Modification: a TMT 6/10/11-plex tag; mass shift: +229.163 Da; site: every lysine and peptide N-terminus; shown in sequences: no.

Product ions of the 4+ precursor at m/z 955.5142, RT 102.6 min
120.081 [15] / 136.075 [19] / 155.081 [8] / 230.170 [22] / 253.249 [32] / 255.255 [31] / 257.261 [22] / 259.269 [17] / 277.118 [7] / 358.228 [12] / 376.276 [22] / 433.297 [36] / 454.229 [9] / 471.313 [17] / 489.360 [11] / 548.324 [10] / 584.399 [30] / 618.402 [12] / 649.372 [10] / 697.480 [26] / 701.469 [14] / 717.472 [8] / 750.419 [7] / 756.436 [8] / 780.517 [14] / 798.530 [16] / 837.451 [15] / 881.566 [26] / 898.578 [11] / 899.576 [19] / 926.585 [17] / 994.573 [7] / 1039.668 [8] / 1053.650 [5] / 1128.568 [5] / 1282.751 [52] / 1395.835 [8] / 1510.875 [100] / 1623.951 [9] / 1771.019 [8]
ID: QLLLTTPGLGEYVSGSILFEETLYQSTTDGK
Estimated probability: 0.90
Calculated monoisotopic mass: 3818.0283 Da
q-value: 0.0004
Protein match: Fructose-bisphosphate aldolase (KIW84_065976, A0A9D4WGV9)
Residues: 92-122
Taxon: Pisum sativum
Precursor neutral mass: 3818.028 Da
Labelled peaks:
120.081 [15] imm. F / 136.075 [19] imm. Y / 155.081 [8] int. PG / 230.170 [22] tag ion / 253.249 [32] none / 255.255 [31] none / 257.261 [22] none / 259.269 [17] none / 277.118 [7] int. FE / 358.228 [12] b1 / 376.276 [22] y1 / 433.297 [36] y2 / 454.229 [9] int. PGLGE / 471.313 [17] b2 / 489.360 [11] none / 548.324 [10] y3 / 584.399 [30] b3 / 618.402 [12] none / 649.372 [10] y4 / 697.480 [26] b4 / 701.469 [14] none / 717.472 [8] none / 750.419 [7] y5 / 756.436 [8] none / 780.517 [14] b5-H2O / 798.530 [16] b5 / 837.451 [15] y6 / 881.566 [26] b6-H2O / 898.578 [11] none / 899.576 [19] b6 / 926.585 [17] none / 994.573 [7] none / 1039.668 [8] none / 1053.650 [5] b8 / 1128.568 [5] y8 / 1282.751 [52] none / 1395.835 [8] none / 1510.875 [100] none / 1623.951 [9] none / 1771.019 [8] none
Probably mixed in: KNPQLQDLDIFVNYVEIK (3+), giving 489.360 y2, 618.402 y3, 701.469 b2, 717.472 y4, 926.585 b4, 994.573 y6, 1039.668 b5, 1282.751 b7, 1395.835 b8, 1623.951 b10, 1771.019 b11

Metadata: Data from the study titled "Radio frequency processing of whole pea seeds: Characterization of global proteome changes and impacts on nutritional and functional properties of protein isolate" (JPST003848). Species of origin: Lathyrus oleraceus subsp. oleraceus. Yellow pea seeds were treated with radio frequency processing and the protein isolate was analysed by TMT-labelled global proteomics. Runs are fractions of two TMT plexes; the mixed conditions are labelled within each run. Sample details: material: seed protein isolate. The proteins had been digested by trypsin. The experiment used Q Exactive as its mass spectrometer.